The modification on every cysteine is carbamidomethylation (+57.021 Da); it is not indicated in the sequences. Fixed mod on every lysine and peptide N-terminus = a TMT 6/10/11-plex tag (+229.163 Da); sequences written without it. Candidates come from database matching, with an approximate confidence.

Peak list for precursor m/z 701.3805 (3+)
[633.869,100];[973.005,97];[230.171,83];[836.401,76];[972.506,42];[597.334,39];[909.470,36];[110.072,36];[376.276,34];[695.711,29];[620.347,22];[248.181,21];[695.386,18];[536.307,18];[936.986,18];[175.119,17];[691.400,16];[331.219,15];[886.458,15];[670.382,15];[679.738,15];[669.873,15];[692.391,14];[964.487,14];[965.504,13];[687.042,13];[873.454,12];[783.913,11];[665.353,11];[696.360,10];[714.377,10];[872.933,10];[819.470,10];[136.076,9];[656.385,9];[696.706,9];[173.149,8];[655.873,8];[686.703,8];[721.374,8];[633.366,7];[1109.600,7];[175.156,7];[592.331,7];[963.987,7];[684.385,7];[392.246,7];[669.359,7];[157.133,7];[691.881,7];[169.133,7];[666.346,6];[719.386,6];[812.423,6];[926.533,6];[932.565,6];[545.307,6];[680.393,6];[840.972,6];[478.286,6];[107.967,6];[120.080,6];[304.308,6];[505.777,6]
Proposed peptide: TFNEDKPFECK
Probability correct: 0.99
Modifications: only the fixed ones; Molecular formula: C86[13C]12H151N18[15N]3O27S; Theoretical neutral mass: 2101.1123 Da; Bonds covered: 10 of 10; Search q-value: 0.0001; Source protein: RCG29233 (LOC102546572, A6K963); Species: Rattus norvegicus; Residues whose order the peaks leave open: none
Peak identities:
[633.869,100] = y6^2;[973.005,97] = ?;[230.171,83] = cleaved tag;[836.401,76] = b5;[972.506,42] = ?;[597.334,39] = b6^2;[909.470,36] = y5;[110.072,36] = ?;[376.276,34] = y1;[695.711,29] = precursor-17^3;[620.347,22] = ?;[248.181,21] = ?;[695.386,18] = ?;[536.307,18] = y2;[936.986,18] = ?;[175.119,17] = ?;[691.400,16] = ?;[331.219,15] = b1;[886.458,15] = y10^2;[670.382,15] = ?;[679.738,15] = ?;[669.873,15] = ?;[692.391,14] = ?;[964.487,14] = ?;[965.504,13] = ?;[687.042,13] = ?;[873.454,12] = ?;[783.913,11] = b9^2;[665.353,11] = y3;[696.360,10] = ?;[714.377,10] = ?;[872.933,10] = ?;[819.470,10] = ?;[136.076,9] = ?;[656.385,9] = ?;[696.706,9] = ?;[173.149,8] = ?;[655.873,8] = ?;[686.703,8] = ?;[721.374,8] = b4;[633.366,7] = ?;[1109.600,7] = ?;[175.156,7] = ?;[592.331,7] = b3;[963.987,7] = ?;[684.385,7] = ?;[392.246,7] = ?;[669.359,7] = ?;[157.133,7] = ?;[691.881,7] = ?;[169.133,7] = ?;[666.346,6] = ?;[719.386,6] = b8^2;[812.423,6] = y4;[926.533,6] = ?;[932.565,6] = ?;[545.307,6] = ?;[680.393,6] = ?;[840.972,6] = ?;[478.286,6] = b2;[107.967,6] = ?;[120.080,6] = imm F;[304.308,6] = ?;[505.777,6] = ?

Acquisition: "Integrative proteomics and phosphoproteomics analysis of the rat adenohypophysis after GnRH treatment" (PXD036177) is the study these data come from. Sample: Rattus norvegicus. Experimental condition: material: adenohypophysis; multiplexed conditions: negative control and GnRH (gonadorelin) treated. Proteins were subjected to digestion with trypsin. Mass spectrometer: Q Exactive HF. Fragmentation method: HCD.